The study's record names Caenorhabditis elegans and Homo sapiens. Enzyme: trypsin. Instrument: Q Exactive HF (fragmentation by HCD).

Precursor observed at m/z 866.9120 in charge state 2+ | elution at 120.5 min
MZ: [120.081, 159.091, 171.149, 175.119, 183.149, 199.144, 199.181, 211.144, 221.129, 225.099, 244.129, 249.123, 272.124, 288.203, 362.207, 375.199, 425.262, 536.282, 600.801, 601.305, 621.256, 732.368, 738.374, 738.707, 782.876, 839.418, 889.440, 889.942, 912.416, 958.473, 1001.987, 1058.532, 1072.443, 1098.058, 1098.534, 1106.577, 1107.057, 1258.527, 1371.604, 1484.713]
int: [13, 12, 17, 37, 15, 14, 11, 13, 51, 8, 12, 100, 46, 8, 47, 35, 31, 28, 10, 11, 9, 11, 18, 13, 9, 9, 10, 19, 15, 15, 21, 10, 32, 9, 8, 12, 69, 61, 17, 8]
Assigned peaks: 120.081 (F immonium); 159.091 (W immonium); 175.119 (y1); 221.129 (a2); 249.123 (b2); 288.203 (y2); 362.207 (b3); 425.262 (y3); 621.256 (y9-NH3 2+); 912.416 (y7); 1072.443 (y8); 1258.527 (y9); 1371.604 (y10)
Best candidate: TFLIWC[Carbamidomethyl]NEEDHLR
Posterior probability: 99%
Modifications: carbamidomethylation on C6; Mass error: +3.2 ppm; Bond coverage: 8 of 12; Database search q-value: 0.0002; Protein's organism: Caenorhabditis elegans; Observed mass: 1731.809 Da; Stretches of unproven order: T1-F2, N7-D10